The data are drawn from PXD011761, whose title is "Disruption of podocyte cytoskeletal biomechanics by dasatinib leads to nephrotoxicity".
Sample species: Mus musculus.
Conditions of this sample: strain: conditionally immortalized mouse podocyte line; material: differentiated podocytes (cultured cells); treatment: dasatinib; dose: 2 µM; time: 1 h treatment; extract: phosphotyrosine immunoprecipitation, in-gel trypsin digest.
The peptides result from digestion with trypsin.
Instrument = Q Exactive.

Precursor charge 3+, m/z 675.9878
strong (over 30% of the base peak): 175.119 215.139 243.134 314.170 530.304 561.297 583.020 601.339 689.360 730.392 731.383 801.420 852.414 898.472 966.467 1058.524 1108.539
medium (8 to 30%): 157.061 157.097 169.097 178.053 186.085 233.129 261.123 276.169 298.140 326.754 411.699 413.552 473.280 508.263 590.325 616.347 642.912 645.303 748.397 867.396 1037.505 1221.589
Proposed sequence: SSSPYFKDSEPAEAGGIQR
P(correct): 0.90
Modifications: none; Molecular formula: C87H132N24O32; Precursor mass error: -1.2 ppm; Share of listed intensity explained: 33%; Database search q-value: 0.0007; Organism: Mus musculus; Observed mass: 2024.942 Da; Order not shown by the fragments: S1-E10, G16-Q18
Fragment ions: b2-H2O at 157.061, y1 at 175.119, EPA internal at 298.140, y4 at 473.280, y5 at 530.304, y6 at 601.339, y7 at 730.392, y8 at 801.420, y9 at 898.472